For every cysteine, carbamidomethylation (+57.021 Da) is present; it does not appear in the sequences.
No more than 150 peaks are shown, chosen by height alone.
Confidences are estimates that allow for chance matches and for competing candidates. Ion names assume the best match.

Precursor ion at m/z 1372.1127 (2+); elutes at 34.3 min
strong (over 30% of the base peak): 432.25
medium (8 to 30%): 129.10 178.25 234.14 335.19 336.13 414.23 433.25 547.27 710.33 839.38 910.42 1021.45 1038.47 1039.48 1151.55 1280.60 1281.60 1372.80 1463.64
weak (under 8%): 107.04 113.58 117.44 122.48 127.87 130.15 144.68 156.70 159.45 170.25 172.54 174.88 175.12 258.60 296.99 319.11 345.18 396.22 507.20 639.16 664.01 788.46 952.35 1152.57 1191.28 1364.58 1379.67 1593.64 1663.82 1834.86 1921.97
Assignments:
  234.14 y2 +SK
  335.19 y3 +T
  432.25 y4 +P
  547.27 y5 +D
  710.33 y6 +Y
  839.38 y7 +E
  910.42 y8 +A
  1038.47 y9 +Q
  1151.55 y10 +I
  1280.60 y11 +E
  1379.67 y12 +V
  1663.82 y15 +GNI
  319.11 b3 +CTG
  952.35 b8
  1463.64 b13
  129.10 y1-H2O
  414.23 y4-H2O
  1021.45 y9-NH3
  345.18 int TKD
  433.25 y4 isotope
  1039.48 y9 isotope
  1152.57 y10 isotope
  1281.60 y11 isotope
First choice: CTGCTKDEQGNIVEIQAEYDPTSK
Confidence in the match: very strong, 99%
Modified residues: only the fixed ones
Calculated mass: 2742.2113 Da
Mass error: -0.2 ppm
Intensity explained: 69%
Backbone bonds with an ion: 14 of 23
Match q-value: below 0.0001
Neutral mass: 2742.211 Da
Order not shown by the fragments: C1-G3, C4-E8, G10-I12, S23-K24

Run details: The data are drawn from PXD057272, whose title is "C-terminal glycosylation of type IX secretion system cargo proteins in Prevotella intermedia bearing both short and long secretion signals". The sample comes from Prevotella intermedia ATCC 25611 = DSM 20706. Sample details: strain: ATCC 25611; medium: brain-heart infusion and tryptic soy broth with hemin, vitamin K and cysteine; time: 24 h growth. The digesting enzyme was trypsin. Spectrometer: Orbitrap Fusion Lumos.